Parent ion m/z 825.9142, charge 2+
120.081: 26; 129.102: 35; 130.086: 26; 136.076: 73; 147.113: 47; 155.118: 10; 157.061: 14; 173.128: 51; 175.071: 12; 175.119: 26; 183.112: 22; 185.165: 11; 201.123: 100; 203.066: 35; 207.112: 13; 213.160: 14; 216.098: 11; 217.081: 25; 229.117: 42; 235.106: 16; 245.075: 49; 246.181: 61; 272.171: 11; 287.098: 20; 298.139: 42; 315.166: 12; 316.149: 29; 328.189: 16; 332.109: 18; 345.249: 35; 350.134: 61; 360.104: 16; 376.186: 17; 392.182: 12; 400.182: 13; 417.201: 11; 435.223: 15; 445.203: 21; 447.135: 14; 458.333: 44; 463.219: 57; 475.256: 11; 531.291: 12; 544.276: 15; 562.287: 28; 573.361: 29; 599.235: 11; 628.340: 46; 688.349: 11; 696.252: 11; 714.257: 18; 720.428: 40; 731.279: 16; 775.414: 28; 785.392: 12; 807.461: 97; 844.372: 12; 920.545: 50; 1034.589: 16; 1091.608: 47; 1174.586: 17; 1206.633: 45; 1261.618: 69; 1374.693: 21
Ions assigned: 147.113 y(1)+ +K; 246.181 y(2)+ +V; 345.249 y(3)+ +V; 458.333 y(4)+ +L; 573.361 y(5)+ +D; 720.428 y(6)+ +F; 807.461 y(7)+ +S; 920.545 y(8)+ +L; 1034.589 y(9)+ +N; 1091.608 y(10)+ +G; 1206.633 y(11)+ +D; 201.123 b(2)+ +LS; 316.149 b(3)+ +D; 731.279 b(7)+; 844.372 b(8)+ +L; 129.102 y(1)-H2O+; 130.086 y(1)-NH3+; 183.112 b(2)-H2O+; 298.139 b(3)-H2O+; 599.235 b(6)-H2O+; 714.257 b(7)-NH3+; 173.128 a(2)+; 175.071 internal-SD-CO; 185.165 internal-LV-CO; 203.066 internal-SD; 207.112 internal-SF-CO; 213.160 internal-LV; 217.081 internal-DE-CO; 229.117 internal-DL; 235.106 internal-SF; 245.075 internal-DE; 287.098 internal-DGN; 315.166 internal-NLS; 328.189 internal-DLV; 332.109 internal-SDE; 350.134 internal-SFD; 360.104 internal-DED; 376.186 internal-FDL; 400.182 internal-DGNL; 447.135 internal-SDED; 463.219 internal-LSFD; 475.256 internal-FDLV; 120.081 imm. F
Top candidate: LSDEDGNLSFDLVVK, firm
Formula: C72H115N17O27
Calculated monoisotopic mass: 1649.8148 Da
Precursor mass error: -0.6 ppm
Intensity explained: 74%
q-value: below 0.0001
Species: Schistosoma mansoni

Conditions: The origin of the sample is Schistosoma mansoni. Protease for the digest: trypsin.